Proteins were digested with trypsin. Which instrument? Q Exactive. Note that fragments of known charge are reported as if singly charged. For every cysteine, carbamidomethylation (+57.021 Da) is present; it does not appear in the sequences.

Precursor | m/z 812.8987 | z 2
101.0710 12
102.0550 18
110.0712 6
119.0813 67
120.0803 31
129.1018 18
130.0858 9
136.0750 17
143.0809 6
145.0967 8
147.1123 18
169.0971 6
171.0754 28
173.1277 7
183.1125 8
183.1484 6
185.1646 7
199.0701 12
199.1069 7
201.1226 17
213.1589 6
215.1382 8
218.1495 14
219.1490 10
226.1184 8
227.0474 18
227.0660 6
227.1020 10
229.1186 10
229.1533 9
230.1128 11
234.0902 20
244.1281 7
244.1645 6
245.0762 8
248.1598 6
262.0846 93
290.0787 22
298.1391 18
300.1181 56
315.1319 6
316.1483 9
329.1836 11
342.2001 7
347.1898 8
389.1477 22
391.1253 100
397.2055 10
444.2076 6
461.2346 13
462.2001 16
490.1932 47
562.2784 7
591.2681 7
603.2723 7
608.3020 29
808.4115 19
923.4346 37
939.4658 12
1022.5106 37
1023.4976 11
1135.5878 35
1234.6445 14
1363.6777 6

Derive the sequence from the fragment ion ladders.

The precursor at m/z 812.8987 with charge 2+ has a neutral mass of 1623.783 Da.

y-ion series, C-terminus onward, starting at 19.018 (water plus a proton):
y1 147.1123: +128.0945 = K
y2 218.1495: +71.0372 = A
y3 347.1898: +129.0403 = E
y4 461.2346: +114.0448 = N
y5 608.3020: +147.0674 = F
y7 808.4115: +200.1095 = maybe L/I + S, or T + V; order not shown
y8 923.4346: +115.0231 = D
y9 1022.5106: +99.0760 = V
y10 1135.5878: +113.0772 = L/I
y11 1234.6445: +99.0567 = V
y12 1363.6777: +129.0332 = E
Gap between the last y ion and the whole peptide (MH+): 261.11 = maybe F + N; order not shown

The b-ion series, read from the N-terminus, with a start of 1.007 (one proton):
b2 262.0846: +261.0773 = maybe C(+57.02) + T, or M(+15.99) + N; order not shown
b3 391.1253: +129.0407 = E
b4 490.1932: +99.0679 = V
b5 603.2723: +113.0791 = L/I

Partial sequence: (261.0773 Da)EVLVD(200.1095 Da)FNEAK. Mass does not tell L from I, so L stands for either.

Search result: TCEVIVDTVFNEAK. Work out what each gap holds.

- TC(cam): calculated 261.078, observed 261.0773
- TV: calculated 200.116, observed 200.1095
Calculated mass 1623.781 Da; observed 1623.783 Da.

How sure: 0.99
Fragment matches: 102.0550 is imm E; 120.0803 is imm F; 129.1018 is y1-H2O; 130.0858 is y1-NH3; 147.1123 is y1; 185.1646 is internal VI-CO; 201.1226 is y2-NH3; 213.1589 is internal VI; 218.1495 is y2; 229.1186 is internal EV; 234.0902 is a2; 262.0846 is b2; 290.0787 is internal CE; 298.1391 is internal VDT-H2O; 316.1483 is internal VDT; 329.1836 is y3-H2O; 342.2001 is internal EVI; 347.1898 is y3; 389.1477 is internal CEV; 391.1253 is b3; 444.2076 is y4-NH3; 461.2346 is y4; 462.2001 is a4; 490.1932 is b4; 591.2681 is y5-NH3; 603.2723 is b5; 608.3020 is y5; 808.4115 is y7; 923.4346 is y8; 1022.5106 is y9; 1135.5878 is y10; 1234.6445 is y11; 1363.6777 is y12